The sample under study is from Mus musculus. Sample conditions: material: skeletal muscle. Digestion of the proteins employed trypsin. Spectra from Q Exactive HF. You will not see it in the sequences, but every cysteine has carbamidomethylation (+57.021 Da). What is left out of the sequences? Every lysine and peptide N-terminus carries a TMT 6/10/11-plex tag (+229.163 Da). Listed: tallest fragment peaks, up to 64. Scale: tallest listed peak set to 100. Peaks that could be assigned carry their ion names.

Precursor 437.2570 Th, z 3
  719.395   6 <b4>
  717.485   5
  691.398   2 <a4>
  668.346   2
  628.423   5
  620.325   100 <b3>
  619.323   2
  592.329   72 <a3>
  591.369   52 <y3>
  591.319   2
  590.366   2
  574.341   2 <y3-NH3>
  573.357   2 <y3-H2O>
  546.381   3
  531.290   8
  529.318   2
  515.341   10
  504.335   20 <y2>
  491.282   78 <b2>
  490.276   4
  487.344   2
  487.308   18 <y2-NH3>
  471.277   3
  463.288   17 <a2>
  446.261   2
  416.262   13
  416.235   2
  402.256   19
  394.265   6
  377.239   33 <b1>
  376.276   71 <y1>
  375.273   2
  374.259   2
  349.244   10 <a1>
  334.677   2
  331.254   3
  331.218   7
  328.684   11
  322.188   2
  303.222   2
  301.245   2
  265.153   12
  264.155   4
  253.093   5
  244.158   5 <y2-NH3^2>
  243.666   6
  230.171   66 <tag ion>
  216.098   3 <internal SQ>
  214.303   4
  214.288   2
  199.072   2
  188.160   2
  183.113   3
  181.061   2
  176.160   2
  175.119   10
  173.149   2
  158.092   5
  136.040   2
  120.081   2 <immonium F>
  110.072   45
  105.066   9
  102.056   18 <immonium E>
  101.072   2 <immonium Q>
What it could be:
1. FNEVSQK - 0.99
PTMs: only the fixed ones
Molecular formula: C53[13C]8H98N12[15N]2O17
Calculated mass: 1308.7443 Da
Precursor mass error: +3.7 ppm
Share of listed intensity explained: 71%
Cleavages seen: 6 of 6
Protein: Fibrillin-1 (Fbn1, Q61554)
Residues: 279-285
Taxon: Mus musculus
Neutral mass: 1308.749 Da
Residues the ladder does not order: none